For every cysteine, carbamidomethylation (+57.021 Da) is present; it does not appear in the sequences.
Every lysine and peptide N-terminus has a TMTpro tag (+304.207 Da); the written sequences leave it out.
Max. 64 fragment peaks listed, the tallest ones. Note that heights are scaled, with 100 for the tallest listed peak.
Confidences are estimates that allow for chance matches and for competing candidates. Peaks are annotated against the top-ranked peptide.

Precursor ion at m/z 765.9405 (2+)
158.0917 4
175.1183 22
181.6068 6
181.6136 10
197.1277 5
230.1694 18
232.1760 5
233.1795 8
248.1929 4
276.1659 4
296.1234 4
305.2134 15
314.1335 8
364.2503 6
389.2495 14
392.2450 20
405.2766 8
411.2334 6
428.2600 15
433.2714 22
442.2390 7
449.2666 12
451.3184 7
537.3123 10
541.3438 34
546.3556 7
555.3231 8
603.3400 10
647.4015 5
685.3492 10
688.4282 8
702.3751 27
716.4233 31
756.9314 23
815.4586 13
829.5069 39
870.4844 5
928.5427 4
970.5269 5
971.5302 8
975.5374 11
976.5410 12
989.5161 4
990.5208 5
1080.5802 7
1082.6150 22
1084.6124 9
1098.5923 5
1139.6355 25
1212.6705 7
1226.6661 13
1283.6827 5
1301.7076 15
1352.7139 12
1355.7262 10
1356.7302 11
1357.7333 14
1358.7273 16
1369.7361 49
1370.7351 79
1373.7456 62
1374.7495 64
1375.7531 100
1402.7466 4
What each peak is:
y1: 175.1183
y2: 276.1659
y3: 389.2495
y6: 702.3751
y7: 815.4586
y8: 928.5427
y10: 1082.6150
y11: 1139.6355
b1: 392.2450
b2: 449.2666
b4: 603.3400
b5: 716.4233
b6: 829.5069
y1-NH3: 158.0917
y6-NH3: 685.3492
a1: 364.2503
a5: 688.4282
p-H2O++: 756.9314
int. PSE-H2O: 296.1234
int. PSE: 314.1335
cleaved tag: 305.2134
Interpretation: SGPGLLPSEITR
Match confidence: firm
Runners-up: -
PTMs: only the fixed ones; Monoisotopic mass: 1529.8738 Da; Precursor error: -4.8 ppm; Bonds covered: 8 of 11; Protein's organism: Homo sapiens

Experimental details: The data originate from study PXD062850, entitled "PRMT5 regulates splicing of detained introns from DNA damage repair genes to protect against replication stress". The sample derives from Homo sapiens. Sample details: material: Merkel cell carcinoma cells. Proteins were proteolysed with trypsin. Fragmentation by HCD; spectra measured on Orbitrap Eclipse.